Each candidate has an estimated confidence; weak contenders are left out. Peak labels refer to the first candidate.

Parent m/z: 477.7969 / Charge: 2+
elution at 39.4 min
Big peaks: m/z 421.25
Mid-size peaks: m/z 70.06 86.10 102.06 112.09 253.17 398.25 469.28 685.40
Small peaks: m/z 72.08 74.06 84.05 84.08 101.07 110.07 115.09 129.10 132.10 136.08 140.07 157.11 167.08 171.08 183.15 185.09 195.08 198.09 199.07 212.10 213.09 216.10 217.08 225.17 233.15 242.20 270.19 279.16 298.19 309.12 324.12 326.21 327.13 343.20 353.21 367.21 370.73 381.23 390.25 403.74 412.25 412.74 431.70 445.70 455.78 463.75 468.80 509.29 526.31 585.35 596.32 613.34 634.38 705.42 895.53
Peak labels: -
Plausible peptides: no confident match
Observed mass: 953.579 Da

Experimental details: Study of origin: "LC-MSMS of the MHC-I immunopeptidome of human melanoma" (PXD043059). Sample from Homo sapiens. Experimental condition: extract: MHC class I immunoprecipitated peptides. Enzyme: none (no digestion step). The data come from orbitrap.